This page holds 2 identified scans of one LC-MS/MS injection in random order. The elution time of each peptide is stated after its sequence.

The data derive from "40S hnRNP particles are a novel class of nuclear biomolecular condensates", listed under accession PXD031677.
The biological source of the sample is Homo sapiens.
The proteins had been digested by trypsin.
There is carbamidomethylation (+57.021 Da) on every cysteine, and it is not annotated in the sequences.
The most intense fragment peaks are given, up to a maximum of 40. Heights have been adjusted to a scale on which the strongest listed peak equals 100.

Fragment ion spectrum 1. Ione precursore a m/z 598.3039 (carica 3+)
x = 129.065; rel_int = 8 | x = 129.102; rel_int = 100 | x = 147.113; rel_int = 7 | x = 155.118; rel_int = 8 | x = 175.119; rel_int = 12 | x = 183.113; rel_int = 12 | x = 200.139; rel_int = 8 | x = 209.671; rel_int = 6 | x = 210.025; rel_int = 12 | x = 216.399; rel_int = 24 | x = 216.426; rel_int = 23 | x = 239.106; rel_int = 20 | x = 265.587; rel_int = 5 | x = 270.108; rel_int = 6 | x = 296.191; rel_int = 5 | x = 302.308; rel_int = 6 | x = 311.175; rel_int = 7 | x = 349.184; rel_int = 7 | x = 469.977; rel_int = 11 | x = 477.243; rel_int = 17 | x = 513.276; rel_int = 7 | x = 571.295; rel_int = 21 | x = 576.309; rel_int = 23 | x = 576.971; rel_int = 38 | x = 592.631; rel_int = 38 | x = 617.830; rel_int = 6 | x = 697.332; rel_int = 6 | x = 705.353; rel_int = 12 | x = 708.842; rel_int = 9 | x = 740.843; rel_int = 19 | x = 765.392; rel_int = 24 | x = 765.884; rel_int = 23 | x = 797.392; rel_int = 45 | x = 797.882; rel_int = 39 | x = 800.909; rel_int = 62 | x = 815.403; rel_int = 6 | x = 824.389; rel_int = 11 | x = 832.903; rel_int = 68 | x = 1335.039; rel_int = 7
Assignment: KALSRQEM(+15.99)QEVQSSR (99%)
Fragment ions: {"175.119": "y1", "183.113": "b2-NH3", "200.139": "b2", "349.184": "y3", "477.243": "y4", "576.309": "y5", "576.971": "p-CH4SO+++", "592.631": "p-NH3+++", "697.332": "y11++", "705.353": "y6", "708.842": "y12-CH4SO++", "740.843": "y12++", "765.392": "y13-CH4SO++", "797.392": "y13++", "800.909": "y14-CH4SO++", "815.403": "y7-H2O", "824.389": "y14-NH3++", "832.903": "y14++"}
RT: 12.1 min

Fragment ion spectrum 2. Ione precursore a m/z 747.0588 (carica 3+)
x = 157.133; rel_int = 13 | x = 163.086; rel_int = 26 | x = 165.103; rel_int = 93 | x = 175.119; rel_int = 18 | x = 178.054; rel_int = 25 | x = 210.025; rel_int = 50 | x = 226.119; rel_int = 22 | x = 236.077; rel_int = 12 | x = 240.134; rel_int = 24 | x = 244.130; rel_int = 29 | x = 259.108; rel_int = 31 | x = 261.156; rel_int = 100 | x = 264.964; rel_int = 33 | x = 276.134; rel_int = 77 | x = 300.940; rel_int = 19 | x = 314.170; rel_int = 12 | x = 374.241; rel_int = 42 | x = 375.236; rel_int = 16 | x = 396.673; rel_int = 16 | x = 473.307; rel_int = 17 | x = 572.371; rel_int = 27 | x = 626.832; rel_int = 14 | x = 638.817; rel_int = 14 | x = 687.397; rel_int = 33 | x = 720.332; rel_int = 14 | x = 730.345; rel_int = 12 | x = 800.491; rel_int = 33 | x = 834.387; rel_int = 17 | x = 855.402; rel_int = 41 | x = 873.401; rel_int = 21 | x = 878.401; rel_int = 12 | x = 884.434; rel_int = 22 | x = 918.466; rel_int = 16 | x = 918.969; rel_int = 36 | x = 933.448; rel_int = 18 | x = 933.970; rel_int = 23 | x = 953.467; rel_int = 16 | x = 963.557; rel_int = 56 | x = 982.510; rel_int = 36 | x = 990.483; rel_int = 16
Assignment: FQKGEGKDEEKYIDVVINK (99%)
Fragment ions: {"244.130": "y2-NH3", "259.108": "b2-NH3", "261.156": "y2", "276.134": "b2", "314.170": "int(DVV)", "374.241": "y3", "473.307": "y4", "572.371": "y5", "638.817": "b11++", "687.397": "y6", "720.332": "b12++", "800.491": "y7", "834.387": "b14++", "873.401": "b8-NH3", "918.466": "y16++", "963.557": "y8", "982.510": "y17++"}
RT: 30.7 min